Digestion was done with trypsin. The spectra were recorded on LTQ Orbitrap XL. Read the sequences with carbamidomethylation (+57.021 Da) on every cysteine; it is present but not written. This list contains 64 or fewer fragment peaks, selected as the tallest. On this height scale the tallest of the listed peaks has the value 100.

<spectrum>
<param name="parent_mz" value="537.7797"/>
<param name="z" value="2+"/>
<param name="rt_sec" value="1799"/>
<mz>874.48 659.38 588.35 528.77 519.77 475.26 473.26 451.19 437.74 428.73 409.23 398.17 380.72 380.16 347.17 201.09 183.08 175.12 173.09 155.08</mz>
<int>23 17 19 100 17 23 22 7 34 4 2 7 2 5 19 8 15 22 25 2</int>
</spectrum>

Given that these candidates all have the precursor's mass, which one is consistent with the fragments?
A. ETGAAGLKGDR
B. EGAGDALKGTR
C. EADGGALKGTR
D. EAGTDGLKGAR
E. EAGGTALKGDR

Result: E, EAGGTALKGDR. Matched b and y ions: 5 for A, 4 for B, 5 for C, 6 for D and 11 for E.

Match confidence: 0.99
Ion assignments: a2 (173.09), y1 (175.12), b2-H2O (183.08), b2 (201.09), y3 (347.17), y7++ (380.72), b5-H2O (398.17), y8++ (409.23), y9-H2O++ (428.73), y9++ (437.74), y10++ (473.26), y4 (475.26), precursor-H2O++ (528.77), y5 (588.35), y6 (659.38), y9 (874.48)